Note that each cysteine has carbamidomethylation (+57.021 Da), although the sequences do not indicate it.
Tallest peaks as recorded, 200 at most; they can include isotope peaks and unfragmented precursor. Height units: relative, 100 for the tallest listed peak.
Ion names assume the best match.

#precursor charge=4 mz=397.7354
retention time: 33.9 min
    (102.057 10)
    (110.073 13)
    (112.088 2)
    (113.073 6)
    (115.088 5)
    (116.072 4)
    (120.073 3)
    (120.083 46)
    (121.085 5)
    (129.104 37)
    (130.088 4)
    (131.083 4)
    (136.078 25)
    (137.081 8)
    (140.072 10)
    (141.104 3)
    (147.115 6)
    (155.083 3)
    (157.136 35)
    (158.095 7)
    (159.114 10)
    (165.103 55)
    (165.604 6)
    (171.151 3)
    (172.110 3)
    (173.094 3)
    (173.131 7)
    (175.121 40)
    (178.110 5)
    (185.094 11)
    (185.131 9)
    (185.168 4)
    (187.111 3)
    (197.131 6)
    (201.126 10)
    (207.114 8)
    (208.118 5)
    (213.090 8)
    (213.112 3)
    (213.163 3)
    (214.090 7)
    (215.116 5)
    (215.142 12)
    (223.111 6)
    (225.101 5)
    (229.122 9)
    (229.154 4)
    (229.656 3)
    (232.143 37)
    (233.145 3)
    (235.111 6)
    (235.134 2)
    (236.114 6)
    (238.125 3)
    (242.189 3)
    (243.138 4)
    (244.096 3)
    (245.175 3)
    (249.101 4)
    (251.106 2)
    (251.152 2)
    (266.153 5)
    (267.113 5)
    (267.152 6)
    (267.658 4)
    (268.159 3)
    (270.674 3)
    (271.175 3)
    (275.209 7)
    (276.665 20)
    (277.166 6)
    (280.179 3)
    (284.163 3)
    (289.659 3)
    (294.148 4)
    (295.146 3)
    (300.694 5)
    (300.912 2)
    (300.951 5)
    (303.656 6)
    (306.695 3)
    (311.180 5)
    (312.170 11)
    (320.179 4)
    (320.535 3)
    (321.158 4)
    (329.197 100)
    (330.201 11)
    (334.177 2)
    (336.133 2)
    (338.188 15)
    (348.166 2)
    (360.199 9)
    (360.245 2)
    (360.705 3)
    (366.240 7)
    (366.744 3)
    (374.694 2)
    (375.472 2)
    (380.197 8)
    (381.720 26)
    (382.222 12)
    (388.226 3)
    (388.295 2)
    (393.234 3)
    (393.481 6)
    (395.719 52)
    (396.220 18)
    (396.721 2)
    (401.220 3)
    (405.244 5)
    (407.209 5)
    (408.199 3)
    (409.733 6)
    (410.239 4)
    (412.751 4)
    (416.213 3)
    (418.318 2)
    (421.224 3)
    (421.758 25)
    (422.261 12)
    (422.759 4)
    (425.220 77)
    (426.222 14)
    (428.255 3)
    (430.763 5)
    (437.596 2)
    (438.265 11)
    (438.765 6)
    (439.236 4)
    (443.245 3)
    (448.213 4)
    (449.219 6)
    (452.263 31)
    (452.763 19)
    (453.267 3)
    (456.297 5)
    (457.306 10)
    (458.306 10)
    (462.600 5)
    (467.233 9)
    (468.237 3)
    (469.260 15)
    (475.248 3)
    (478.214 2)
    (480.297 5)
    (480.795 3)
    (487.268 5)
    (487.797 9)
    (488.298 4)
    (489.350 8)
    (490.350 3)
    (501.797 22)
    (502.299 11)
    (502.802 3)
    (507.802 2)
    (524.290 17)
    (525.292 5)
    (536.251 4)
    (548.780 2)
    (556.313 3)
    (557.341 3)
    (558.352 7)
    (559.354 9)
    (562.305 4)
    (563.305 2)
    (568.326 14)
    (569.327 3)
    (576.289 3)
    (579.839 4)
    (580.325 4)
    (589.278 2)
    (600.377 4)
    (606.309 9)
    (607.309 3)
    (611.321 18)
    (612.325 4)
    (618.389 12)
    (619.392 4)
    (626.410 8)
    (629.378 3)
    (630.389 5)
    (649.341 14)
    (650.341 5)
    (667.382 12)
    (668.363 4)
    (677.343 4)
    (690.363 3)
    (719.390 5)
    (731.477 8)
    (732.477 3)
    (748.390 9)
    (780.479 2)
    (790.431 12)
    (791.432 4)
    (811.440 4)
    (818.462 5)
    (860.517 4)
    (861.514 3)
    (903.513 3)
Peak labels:
110.07	immonium H
112.09	immonium R-NH3
157.14	a2
158.10	y1-NH3
165.10	y3 2+
165.60	y3 2+ M+1
175.12	y1
185.13	b2
207.11	y4-NH3 2+
215.12	y2-NH3
232.14	y2
233.15	y2 M+1
235.13	y5-H2O 2+
312.17	y3-NH3
329.20	y3
330.20	y3 M+1
393.23	parent-H2O 4+
393.48	parent-NH3 4+
395.72	b7 2+
396.22	b7 2+ M+1
396.72	b7 2+ M+2
428.26	b4
452.26	b8 2+
452.76	b8 2+ M+1
453.27	b8 2+ M+2
469.26	y5-H2O
478.21	int. DQPH
487.27	y5
501.80	b9 2+
502.30	b9 2+ M+1
502.80	b9 2+ M+2
507.80	y10-H2O 2+
556.31	b5
568.33	y6-H2O
569.33	y6-H2O M+1
579.84	b11 2+
780.48	y8-H2O
790.43	b7
791.43	b7 M+1
903.51	b8
Hits:
1. ALKDQPHIVVGTPGR (99%)
Calculated monoisotopic mass: 1586.8893 Da; Order taken from the database: A1-L2, K3-D4, P6-H7
Probable second peptide in the scan: LEHSISVSYR [z=3] - b2 243.14, y2 338.19, b3 380.20, y3 425.22, b4 467.23, y4 524.29, y5 611.32, y7 811.44

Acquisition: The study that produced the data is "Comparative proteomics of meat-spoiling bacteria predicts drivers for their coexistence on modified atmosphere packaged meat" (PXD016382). Conditions of this sample: material: bacterial cells; medium: meat simulation medium; time: exponential growth phase. The peptides result from digestion with trypsin. The instrument in this experiment was Q Exactive HF-X; ions were fragmented by HCD.